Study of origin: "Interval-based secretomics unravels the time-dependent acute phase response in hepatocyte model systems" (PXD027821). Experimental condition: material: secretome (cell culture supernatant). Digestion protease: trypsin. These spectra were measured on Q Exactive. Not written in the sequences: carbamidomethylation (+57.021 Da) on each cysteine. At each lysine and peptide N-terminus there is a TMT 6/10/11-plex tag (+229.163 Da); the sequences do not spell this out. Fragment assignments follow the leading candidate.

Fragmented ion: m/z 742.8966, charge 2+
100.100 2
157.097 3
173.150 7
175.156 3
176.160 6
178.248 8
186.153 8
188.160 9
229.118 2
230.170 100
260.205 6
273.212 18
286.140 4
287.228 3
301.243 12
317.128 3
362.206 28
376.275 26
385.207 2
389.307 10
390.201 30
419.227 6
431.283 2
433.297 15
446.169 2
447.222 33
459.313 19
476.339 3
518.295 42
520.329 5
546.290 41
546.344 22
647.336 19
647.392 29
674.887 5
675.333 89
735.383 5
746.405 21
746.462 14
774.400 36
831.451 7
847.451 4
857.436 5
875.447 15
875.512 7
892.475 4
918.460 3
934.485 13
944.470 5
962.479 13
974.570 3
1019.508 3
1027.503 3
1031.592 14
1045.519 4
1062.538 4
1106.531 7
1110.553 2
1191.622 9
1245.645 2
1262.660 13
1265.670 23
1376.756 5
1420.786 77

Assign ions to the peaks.
230.170 is whole tag | 675.333 is b4 | 518.295 is a3 | 546.290 is b3 | 774.400 is b5 | 447.222 is b2 | 390.201 is b1 | 647.392 is y4-CH4SO | 362.206 is a1 | 376.275 is y1 | 546.344 is y3-CH4SO | 746.405 is a5 | 647.336 is a4 | 459.313 is y2-CH4SO | 875.447 is b6 | 746.462 is y5-CH4SO | 1031.592 is y8-CH4SO | 934.485 is a7 | 962.479 is b7 | 419.227 is a2 | 944.470 is b7-H2O | 857.436 is b6-H2O | 847.451 is a6 | 286.140 is int GVE | 1045.519 is b8-CH4SO | 974.570 is y7-CH4SO | 385.207 is int GVEV

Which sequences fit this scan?
CGVEVTSM(ox)K, 0.99

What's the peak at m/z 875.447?
You are looking at b6 at m/z 875.447, which corresponds to the first 6 residues (CGVEVT), charge 1+.

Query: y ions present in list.
y1.

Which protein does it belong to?
Long-chain-fatty-acid--CoA ligase 1 (ACSL1, P33121), residues 241 to 249.